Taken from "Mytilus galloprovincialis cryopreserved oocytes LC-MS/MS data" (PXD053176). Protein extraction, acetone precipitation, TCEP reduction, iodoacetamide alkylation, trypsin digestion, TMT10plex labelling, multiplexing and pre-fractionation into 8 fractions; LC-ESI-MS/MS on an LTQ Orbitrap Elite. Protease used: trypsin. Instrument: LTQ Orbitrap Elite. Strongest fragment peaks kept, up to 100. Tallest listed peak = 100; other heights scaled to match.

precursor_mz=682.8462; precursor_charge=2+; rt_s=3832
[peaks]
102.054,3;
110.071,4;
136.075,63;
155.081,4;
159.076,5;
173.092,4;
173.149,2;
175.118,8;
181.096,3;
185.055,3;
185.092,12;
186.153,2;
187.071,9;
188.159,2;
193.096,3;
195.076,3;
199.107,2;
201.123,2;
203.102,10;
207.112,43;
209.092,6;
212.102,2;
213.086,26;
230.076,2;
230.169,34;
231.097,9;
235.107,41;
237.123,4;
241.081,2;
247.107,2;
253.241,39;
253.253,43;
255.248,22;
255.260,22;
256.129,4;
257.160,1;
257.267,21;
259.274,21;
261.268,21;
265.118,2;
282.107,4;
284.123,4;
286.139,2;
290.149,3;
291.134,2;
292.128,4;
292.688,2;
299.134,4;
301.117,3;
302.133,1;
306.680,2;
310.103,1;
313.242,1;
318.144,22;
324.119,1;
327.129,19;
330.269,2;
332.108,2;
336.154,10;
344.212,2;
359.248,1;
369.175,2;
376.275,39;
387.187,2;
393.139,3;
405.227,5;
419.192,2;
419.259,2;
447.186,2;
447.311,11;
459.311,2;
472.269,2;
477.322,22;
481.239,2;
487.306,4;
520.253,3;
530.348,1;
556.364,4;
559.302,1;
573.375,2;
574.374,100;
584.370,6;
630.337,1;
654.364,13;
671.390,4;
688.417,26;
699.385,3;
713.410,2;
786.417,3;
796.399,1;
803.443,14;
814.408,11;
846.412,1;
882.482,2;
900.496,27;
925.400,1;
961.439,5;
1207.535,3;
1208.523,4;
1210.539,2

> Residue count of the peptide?
10 residues long.

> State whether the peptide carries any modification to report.
Yes (a TMT 6/10/11-plex tag on K10).

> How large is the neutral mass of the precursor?
With 1.00728 as the proton mass, (m/z − 1.00728) × 2 = 1363.678 Da.

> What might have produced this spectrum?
{"YATEPDNPTK[TMT6plex]": "almost certain, 99%"}

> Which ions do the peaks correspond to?
376.275,y1
477.322,y2
574.374,y3
688.417,y4
803.443,y5
900.496,y6
235.107,b2
336.154,b3
359.248,y1-NH3
459.311,y2-H2O
556.364,y3-H2O
671.390,y4-NH3
786.417,y5-NH3
882.482,y6-H2O
318.144,b3-H2O
447.186,b4-H2O
207.112,a2
155.081,int. AT-H2O
173.092,int. AT
181.096,int. PT-H2O
185.092,int. PD-CO
199.107,int. PT
203.102,int. TE-CO
212.102,int. NP
213.086,int. PD
230.076,int. DN
231.097,int. TE
284.123,int. ATE-H2O
302.133,int. ATE
327.129,int. PDN
102.054,imm E
136.075,imm Y
230.169,cleaved tag

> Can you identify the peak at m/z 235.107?
m/z 235.107: b2, the first 2 residues (YA), charge 1+.

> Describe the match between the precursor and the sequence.
m/z (calc) = 682.8484; error = -3.2 ppm.

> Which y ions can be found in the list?
y1, y2, y3, y4, y5 and y6.

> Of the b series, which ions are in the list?
b2 and b3.